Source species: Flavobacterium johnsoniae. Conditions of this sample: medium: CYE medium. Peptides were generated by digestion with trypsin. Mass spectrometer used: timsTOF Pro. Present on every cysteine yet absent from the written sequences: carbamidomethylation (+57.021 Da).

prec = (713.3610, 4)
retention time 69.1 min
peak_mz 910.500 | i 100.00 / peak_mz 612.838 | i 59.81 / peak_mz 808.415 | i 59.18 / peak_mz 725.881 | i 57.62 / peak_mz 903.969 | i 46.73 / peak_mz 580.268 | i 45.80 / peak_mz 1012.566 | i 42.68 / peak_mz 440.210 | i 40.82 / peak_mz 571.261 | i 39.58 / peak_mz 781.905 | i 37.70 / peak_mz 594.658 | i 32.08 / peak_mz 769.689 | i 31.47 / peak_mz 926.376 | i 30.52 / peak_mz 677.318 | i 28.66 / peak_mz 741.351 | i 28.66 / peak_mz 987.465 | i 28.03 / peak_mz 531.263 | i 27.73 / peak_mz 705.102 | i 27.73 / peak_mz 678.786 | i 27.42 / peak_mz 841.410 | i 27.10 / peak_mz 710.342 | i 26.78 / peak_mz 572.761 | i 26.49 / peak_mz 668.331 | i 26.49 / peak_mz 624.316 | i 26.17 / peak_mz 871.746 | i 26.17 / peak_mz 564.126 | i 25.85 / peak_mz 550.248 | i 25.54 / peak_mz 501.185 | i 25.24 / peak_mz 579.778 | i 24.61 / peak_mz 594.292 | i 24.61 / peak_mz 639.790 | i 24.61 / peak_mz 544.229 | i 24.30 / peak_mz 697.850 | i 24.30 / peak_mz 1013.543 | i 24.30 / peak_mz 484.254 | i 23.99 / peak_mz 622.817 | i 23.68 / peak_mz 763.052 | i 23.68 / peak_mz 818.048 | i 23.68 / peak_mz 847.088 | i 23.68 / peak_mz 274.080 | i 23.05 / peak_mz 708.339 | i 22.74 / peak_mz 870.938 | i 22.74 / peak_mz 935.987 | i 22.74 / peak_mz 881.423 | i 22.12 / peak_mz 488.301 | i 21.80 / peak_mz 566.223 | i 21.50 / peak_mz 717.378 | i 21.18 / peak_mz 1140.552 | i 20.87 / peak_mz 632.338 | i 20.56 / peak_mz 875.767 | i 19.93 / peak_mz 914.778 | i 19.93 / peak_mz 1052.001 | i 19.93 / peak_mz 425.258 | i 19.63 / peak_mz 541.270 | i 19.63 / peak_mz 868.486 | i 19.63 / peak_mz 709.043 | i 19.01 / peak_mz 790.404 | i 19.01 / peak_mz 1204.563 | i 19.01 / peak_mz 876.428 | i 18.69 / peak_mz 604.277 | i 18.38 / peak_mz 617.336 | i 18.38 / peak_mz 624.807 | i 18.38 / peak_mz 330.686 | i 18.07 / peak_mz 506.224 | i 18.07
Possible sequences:
#1 GQNISHFPYNIEPENVTPVYKEFK (90%)
PTMs: none; Error: +4.4 ppm; Intensity explained: 27%; Backbone bonds with an ion: 7 of 23; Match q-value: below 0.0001; Protein match: Adenylosuccinate synthetase (purA, A5FHR3); Residues: 351-374
Peak annotations: 910.50 y7, 612.84 y10++, 725.88 y12++, 903.97 y15++, 440.21 int(PENV), 571.26 b10-NH3++, 781.91 y13-NH3++, 579.78 b10++, 484.25 y12+++, 881.42 b8, 717.38 y12-NH3++, 790.40 y13++